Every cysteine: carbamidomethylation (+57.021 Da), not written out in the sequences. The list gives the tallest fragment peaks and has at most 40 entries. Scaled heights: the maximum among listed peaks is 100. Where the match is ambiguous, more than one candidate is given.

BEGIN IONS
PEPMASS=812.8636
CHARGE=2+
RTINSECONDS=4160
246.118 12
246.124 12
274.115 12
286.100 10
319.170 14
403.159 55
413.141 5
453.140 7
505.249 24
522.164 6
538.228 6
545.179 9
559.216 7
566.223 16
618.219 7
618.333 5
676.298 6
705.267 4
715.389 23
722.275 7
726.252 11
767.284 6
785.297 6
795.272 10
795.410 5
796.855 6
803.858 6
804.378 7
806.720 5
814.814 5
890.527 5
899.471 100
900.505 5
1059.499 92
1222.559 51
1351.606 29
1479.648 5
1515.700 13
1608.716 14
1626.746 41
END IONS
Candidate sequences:
1. SWEYCSPPLWGSR | 0.99
Theoretical neutral mass: 1623.7140 Da | Explained intensity: 72% | Neutral mass: 1623.713 Da
Ions assigned: 246.12 = a2+ | 274.12 = b2+ | 319.17 = y3+ | 403.16 = b3+ | 453.14 = internal EYC | 505.25 = y4+ | 538.23 = a4+ | 566.22 = b4+ | 618.33 = y5+ | 676.30 = y11++ | 715.39 = y6+ | 726.25 = b5+ | 795.27 = b6-H2O+ | 795.41 = y7-NH3+ | 803.86 = p-H2O++ | 899.47 = y8+ | 1059.50 = y9+ | 1222.56 = y10+ | 1351.61 = y11+

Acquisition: Proteins were cut into peptides with trypsin. The instrument used was timsTOF Pro.